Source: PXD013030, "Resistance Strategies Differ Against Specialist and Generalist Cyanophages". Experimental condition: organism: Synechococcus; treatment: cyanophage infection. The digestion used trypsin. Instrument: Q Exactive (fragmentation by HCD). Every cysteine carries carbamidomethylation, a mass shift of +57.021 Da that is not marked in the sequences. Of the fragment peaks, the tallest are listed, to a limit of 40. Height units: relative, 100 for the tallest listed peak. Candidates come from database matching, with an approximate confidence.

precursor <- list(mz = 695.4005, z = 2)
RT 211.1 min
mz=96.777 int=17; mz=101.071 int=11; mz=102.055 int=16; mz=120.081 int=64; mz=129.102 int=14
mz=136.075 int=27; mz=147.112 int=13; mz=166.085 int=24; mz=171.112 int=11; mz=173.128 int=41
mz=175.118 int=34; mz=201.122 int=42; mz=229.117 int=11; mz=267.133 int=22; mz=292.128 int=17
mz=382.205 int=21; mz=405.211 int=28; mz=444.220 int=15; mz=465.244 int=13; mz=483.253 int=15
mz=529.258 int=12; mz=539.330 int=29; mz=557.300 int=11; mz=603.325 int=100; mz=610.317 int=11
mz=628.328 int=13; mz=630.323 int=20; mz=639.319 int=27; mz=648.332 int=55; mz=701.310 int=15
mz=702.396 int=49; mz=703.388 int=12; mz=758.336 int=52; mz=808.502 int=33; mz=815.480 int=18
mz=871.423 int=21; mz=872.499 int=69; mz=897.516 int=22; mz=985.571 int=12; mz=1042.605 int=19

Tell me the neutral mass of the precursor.
Computed: 1388.786 Da. Method: (m/z − 1.00728) × 2.

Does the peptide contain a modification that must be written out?
Yes, it is modified: oxidation on M11.

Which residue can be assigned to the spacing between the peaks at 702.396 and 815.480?
The residue matching the gap of 113.084 is leucine or isoleucine (L/I), residue mass 113.084.

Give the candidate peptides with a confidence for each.
ISFGLGLVPAM[Oxidation]LR
Match probability: 0.99

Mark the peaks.
120.081 imm. F, 171.112 internal GL, 173.128 a2, 175.118 y1, 201.122 b2, 292.128 internal SFG, 405.211 b4, 539.330 y5-CH4SO, 557.300 b6-H2O, 603.325 y5, 702.396 y6, 808.502 y8-CH4SO, 815.480 y7, 872.499 y8, 1042.605 y10

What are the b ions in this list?
b2 and b4.

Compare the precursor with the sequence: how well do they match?
Calculated m/z 695.3998 implies an error of +1.0 ppm.